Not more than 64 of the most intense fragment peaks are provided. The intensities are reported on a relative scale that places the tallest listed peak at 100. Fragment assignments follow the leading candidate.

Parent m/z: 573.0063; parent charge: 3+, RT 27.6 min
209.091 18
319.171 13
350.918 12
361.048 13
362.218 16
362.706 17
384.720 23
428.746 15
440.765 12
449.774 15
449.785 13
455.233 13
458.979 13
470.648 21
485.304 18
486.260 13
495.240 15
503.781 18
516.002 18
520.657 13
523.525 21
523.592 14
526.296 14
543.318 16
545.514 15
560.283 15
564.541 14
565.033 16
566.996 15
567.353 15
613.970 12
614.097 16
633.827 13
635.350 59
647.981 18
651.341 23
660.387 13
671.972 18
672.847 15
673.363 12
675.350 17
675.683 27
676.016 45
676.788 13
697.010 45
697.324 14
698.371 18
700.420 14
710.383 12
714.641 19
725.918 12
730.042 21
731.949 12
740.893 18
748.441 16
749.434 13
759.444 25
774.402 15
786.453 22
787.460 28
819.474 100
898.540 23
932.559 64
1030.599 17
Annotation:
635.350 → y(5)
748.441 → y(6)
819.474 → y(7)
932.559 → y(8)
759.444 → y(13)(2+)
543.318 → b(5)
898.540 → b(8)
449.774 → b(8)(2+)
526.296 → b(5)-NH3
384.720 → b(7)-NH3(2+)
440.765 → b(8)-H2O(2+)
566.996 → prec-H2O(3+)
Potential peptides:
  AKSKQEILAINQVFK - probable
Modified residues: none | Molecular formula: C78H133N21O22 | Error: +2.1 ppm | Explained intensity: 30% | Bond coverage: 6 of 14 | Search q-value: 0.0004 | Neutral mass: 1715.997 Da | Stretches of unproven order: A1-K2, S3-Q5, E6-I7, N11-K15

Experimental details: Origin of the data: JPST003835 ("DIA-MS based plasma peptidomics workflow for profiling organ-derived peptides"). Sample source (organism): Mus musculus. Sample details: material: liver; extract: endogenous peptide extract. Undigested sample; no protease applied. Spectrometer: timsTOF HT.